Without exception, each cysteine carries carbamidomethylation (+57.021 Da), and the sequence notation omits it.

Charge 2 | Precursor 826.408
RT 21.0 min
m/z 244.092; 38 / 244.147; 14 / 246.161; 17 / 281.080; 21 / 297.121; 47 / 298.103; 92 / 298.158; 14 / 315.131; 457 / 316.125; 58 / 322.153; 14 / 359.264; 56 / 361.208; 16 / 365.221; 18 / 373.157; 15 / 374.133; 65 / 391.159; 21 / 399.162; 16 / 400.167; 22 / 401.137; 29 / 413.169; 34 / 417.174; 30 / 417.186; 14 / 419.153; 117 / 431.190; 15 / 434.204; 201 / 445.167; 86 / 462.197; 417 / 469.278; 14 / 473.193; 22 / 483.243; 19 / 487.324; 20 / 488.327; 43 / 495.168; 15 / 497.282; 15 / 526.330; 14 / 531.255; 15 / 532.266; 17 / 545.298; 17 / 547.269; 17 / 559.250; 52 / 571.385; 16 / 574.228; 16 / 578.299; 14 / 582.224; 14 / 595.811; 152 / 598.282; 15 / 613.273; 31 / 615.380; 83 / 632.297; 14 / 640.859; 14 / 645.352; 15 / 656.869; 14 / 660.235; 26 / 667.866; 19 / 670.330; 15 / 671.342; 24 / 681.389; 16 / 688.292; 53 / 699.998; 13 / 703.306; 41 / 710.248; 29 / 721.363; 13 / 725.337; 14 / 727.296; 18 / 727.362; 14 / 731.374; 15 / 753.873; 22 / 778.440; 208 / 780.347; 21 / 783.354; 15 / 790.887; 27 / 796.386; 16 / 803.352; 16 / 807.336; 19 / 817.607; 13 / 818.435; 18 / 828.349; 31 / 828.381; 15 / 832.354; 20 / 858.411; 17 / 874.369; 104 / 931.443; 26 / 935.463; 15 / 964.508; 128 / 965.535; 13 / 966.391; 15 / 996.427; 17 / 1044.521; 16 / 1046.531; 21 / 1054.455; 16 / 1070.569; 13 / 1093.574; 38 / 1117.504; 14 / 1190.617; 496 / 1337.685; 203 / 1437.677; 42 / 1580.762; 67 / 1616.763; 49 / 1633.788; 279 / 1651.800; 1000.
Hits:
1) AQDFPEWYQQVIK, probability 98%
Explained intensity: 67%
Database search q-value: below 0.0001
Organism: Akkermansia muciniphila
Neutral mass: 1650.801 Da
Order not shown by the fragments: Q2-D3, V11-K13
Fragment annotation:
244.092 int(QD)
297.121 b3-H2O
298.103 b3-NH3
315.131 b3
316.125 int(EW)
359.264 y3
391.159 int(QDF)
434.204 a4
445.167 b4-NH3
462.197 b4
469.278 int(QQVI)
487.324 y4
531.255 a5
559.250 b5
595.811 y9²⁺
615.380 y5
688.292 b6
778.440 y6
790.887 y12²⁺
874.369 b7
1093.574 y8
1190.617 y9
1337.685 y10
1580.762 y12
1651.800 p

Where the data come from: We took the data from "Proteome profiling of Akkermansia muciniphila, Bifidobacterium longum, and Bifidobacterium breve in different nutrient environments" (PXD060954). The specimen is from Akkermansia muciniphila ATCC BAA-835. Sample conditions: strain: ATCC BAA-835; treatment: monoculture; medium: BHI base medium; material: cell pellet; time: 24 h. Protease used: trypsin. The mass spectrometer used for acquisition was timsTOF Pro.